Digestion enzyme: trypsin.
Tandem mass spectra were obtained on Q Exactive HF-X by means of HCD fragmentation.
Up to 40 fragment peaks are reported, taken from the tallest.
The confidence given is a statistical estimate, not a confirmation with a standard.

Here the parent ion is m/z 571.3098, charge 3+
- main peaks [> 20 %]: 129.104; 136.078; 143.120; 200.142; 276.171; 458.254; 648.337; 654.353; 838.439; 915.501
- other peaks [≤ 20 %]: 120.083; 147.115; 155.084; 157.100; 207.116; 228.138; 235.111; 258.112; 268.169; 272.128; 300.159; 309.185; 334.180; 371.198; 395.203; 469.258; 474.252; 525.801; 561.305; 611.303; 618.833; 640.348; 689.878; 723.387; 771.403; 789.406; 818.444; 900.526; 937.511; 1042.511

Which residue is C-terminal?
Arginine [R].

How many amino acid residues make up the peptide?
Residue count: 17.

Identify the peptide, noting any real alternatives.
GLYAAGELVGGLHGQNR - 99%

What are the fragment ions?
474.25: y4, 611.30: y5, 838.44: y8, 937.51: y9, 469.26: y9(2+), 525.80: y10(2+), 618.83: y12(2+), 654.35: y13(2+), 689.88: y14(2+), 771.40: y15(2+), 334.18: b3, 143.12: a2, 228.14: internal GGL, 258.11: internal AGE, 300.16: internal GEL, 371.20: internal AGEL, 136.08: immonium Y

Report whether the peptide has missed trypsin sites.
There are none.

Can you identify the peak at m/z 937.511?
Assignment for m/z 937.511: y9, i.e. the last 9 residues (VGGLHGQNR), charge 1+.

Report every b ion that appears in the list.
b3.